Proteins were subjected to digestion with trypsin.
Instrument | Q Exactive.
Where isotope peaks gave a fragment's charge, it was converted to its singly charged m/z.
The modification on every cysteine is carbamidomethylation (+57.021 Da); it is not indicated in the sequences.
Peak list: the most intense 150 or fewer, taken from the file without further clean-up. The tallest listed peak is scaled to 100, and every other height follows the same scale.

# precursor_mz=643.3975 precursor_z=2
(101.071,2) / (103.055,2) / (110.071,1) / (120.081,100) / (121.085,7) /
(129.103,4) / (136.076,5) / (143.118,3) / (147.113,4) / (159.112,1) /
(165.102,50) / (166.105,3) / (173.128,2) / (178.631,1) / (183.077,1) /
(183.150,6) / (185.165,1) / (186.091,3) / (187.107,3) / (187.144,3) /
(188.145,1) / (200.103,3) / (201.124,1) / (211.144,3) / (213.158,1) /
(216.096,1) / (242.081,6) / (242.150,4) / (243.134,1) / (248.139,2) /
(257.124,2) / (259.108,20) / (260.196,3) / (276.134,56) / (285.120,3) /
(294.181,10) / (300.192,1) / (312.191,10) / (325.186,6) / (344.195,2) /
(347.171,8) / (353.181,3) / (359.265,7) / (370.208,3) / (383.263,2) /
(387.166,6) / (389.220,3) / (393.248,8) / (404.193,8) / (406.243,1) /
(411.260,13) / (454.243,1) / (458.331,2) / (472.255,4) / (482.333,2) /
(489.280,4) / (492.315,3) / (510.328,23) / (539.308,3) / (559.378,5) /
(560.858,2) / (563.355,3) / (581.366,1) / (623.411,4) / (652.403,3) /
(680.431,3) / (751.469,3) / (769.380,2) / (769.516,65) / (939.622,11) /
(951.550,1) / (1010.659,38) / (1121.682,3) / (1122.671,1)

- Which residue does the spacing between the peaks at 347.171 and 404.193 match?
  It works out to 57.022, which fits glycine (G) (residue mass 57.021).

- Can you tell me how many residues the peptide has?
  12 residues in total.

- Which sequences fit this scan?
  FQAGIPITVVIK [99%]

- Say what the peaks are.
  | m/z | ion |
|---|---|
| 101.071 | immonium Q |
| 120.081 | immonium F |
| 121.085 | immonium F M+1 |
| 129.103 | y1-H2O |
| 147.113 | y1 |
| 173.128 | internal TV-CO |
| 183.150 | internal IP-CO |
| 185.165 | internal VI-CO |
| 200.103 | internal QA |
| 201.124 | internal TV |
| 211.144 | internal IP |
| 213.158 | internal VI |
| 242.150 | internal AGI |
| 248.139 | a2 |
| 257.124 | internal QAG |
| 259.108 | b2-NH3 |
| 260.196 | y2 |
| 276.134 | b2 |
| 294.181 | internal PIT-H2O |
| 300.192 | internal TVV |
| 312.191 | internal PIT |
| 347.171 | b3 |
| 359.265 | y3 |
| 370.208 | internal QAGI |
| 387.166 | b4-NH3 |
| 404.193 | b4 |
| 411.260 | internal PITV |
| 458.331 | y4 |
| 510.328 | internal PITVV |
| 559.378 | y5 |
| 560.858 | y11-H2O++ |
| 623.411 | internal PITVVI |
| 769.516 | y7 |
| 939.622 | y9 |
| 1010.659 | y10 |

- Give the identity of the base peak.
  The annotation at m/z 120.081 is immonium F, which stands for the immonium ion of phenylalanine.

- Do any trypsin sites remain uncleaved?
  No, none.